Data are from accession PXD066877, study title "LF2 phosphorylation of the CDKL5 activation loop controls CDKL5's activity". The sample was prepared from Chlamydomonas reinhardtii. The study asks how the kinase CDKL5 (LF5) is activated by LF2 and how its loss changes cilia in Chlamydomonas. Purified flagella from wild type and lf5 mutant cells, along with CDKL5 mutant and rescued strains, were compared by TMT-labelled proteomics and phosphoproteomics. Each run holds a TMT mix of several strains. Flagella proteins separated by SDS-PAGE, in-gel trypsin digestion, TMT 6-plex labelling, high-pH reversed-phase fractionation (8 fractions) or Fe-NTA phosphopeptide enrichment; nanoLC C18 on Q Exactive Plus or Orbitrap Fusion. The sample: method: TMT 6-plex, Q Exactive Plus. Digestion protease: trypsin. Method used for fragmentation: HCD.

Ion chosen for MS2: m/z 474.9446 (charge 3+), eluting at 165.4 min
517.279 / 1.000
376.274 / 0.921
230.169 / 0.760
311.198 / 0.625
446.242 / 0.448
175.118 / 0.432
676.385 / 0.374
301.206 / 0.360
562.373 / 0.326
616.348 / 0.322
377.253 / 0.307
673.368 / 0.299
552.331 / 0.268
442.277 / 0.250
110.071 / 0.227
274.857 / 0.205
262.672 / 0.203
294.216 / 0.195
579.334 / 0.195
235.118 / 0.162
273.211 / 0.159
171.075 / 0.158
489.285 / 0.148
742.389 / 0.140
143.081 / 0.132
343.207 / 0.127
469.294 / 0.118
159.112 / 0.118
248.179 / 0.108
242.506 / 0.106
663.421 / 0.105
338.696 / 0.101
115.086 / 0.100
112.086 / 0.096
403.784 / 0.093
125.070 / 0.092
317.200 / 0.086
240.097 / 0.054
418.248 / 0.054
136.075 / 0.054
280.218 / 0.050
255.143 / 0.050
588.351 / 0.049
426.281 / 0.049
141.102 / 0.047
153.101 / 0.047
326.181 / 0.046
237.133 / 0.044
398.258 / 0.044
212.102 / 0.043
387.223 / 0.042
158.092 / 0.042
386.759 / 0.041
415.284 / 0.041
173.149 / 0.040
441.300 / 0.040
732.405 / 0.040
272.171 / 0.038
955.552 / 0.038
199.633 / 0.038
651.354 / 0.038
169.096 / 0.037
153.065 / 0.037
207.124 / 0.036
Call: [+229.1629]-SEAVGSTSVK[+229.1629] [confident, 99%]
Mods: a TMT 6/10/11-plex tag on the N-terminus and a TMT 6/10/11-plex tag on K10
Chemical formula: C55[13C]8H109N13[15N]2O21
Mass error: -0.8 ppm
Intensity explained: 42%
Protein's organism: Chlamydomonas reinhardtii
Neutral mass: 1421.812 Da
Residues the ladder does not order: S8-V9
Peaks accounted for:
ion	m/z
y1	376.274
y3	562.373
y4	663.421
b1	317.200
b2	446.242
b3	517.279
b4	616.348
b5	673.368
b6-18	742.389
a2	418.248
a3	489.285
a4	588.351
cleaved tag	230.169